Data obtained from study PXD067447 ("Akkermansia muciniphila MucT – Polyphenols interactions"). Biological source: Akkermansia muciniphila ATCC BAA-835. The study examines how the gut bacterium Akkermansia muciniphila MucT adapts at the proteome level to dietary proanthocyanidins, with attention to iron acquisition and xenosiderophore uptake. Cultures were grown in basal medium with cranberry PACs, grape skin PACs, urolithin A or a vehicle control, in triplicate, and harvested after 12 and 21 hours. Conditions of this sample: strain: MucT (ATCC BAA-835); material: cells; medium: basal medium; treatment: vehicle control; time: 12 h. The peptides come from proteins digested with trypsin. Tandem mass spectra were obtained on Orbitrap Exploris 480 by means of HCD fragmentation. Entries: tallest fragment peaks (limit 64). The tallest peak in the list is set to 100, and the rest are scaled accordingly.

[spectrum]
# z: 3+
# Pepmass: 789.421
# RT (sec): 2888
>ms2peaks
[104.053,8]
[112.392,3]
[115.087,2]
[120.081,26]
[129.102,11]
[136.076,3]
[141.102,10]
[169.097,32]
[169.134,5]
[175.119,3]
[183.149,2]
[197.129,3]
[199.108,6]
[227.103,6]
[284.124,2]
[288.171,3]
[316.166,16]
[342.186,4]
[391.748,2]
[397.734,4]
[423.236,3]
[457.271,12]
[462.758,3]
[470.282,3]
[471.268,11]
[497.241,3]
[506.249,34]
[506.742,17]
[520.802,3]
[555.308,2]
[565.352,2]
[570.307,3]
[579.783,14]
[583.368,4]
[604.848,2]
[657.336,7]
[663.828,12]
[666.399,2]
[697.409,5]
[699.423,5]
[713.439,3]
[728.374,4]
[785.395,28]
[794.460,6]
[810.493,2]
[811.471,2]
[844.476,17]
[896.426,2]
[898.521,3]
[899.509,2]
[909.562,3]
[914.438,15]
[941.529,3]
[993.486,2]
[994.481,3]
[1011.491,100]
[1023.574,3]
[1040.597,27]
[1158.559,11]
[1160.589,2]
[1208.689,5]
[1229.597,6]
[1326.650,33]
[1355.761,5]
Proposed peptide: MPIKINFPVPAFPEGASFFTR [99%]
PTMs: none
Formula: C114H168N26O27S
Monoisotopic mass: 2365.2293 Da
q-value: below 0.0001
Organism: Akkermansia muciniphila
Measured neutral mass: 2365.241 Da
Residues whose order the peaks leave open: M1-I3, F19-T20
Labelled peaks: {"104.053": "immonium M", "120.081": "immonium F", "141.102": "internal PA-CO", "169.097": "internal PA", "169.134": "internal PV-CO", "175.119": "y1", "197.129": "internal PV", "199.108": "internal PE-CO", "227.103": "internal PE", "284.124": "internal PEG", "316.166": "internal PAF", "342.186": "b3", "423.236": "y3", "462.758": "b8-NH3 2+", "470.282": "b4", "471.268": "b8 2+", "497.241": "y9-H2O 2+", "506.249": "y9 2+", "520.802": "b9 2+", "565.352": "b5-H2O", "570.307": "y4", "579.783": "y10 2+", "583.368": "b5", "604.848": "b11 2+", "657.336": "y5", "663.828": "y12 2+", "697.409": "b6", "713.439": "internal PIKINF", "728.374": "y6", "785.395": "y7", "844.476": "b7", "896.426": "y8-H2O", "914.438": "y8", "941.529": "b8", "993.486": "y9-H2O", "1011.491": "y9", "1023.574": "b9-NH3", "1040.597": "b9", "1158.559": "y10", "1208.689": "b11", "1229.597": "y11", "1326.650": "y12", "1355.761": "b12"}